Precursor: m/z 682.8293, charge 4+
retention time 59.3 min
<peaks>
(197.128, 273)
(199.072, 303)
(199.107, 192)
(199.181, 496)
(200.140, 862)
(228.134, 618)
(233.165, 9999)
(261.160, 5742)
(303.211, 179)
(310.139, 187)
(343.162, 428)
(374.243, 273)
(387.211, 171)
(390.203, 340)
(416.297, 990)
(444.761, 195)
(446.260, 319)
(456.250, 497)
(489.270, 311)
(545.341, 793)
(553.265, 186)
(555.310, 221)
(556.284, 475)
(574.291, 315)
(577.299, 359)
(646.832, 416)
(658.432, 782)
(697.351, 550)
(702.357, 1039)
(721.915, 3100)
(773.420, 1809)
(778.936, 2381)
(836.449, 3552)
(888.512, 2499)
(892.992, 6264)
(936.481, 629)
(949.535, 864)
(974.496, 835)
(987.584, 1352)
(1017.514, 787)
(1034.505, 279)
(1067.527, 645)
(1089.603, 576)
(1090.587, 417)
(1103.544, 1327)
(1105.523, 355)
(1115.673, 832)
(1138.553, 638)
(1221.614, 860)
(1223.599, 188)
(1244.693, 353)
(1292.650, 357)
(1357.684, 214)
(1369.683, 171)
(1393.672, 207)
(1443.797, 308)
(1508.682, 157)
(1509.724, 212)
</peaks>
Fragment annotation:
ion	m/z
b6-NH3++	343.16
b5-H2O	556.28
b5	574.29
y11++	646.83
y12++	697.35
b6	702.36
y8	1017.51
b9	1034.51
y10	1221.61
y11	1292.65
Peptide: KWTGTQFGQWDTAGFENEEQKLK
Est. probability: 0.90
Backbone bonds with an ion: 7 of 22; Order not shown by the fragments: K1-T5, F7-Q9, W10-D11, G14-F15, E16-K23
Likely co-fragmented peptide: FLIDNPTEKVTEIELRK [z=3] - b2 261.16, y2 303.21, b3 374.24, y3 416.30, b4 489.27, y4 545.34, y7 888.51, y8 987.58, y9 1115.67

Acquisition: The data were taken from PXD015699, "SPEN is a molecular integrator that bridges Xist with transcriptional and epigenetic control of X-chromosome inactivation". Organism(s): Mus musculus. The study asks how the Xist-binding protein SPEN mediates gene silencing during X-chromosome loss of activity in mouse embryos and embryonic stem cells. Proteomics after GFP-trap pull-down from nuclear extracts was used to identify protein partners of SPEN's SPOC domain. The sample: material: nuclear extract; extract: GFP-trap immunoprecipitate. For digestion, trypsin was used. Spectra from Q Exactive HF-X, fragmentation method HCD.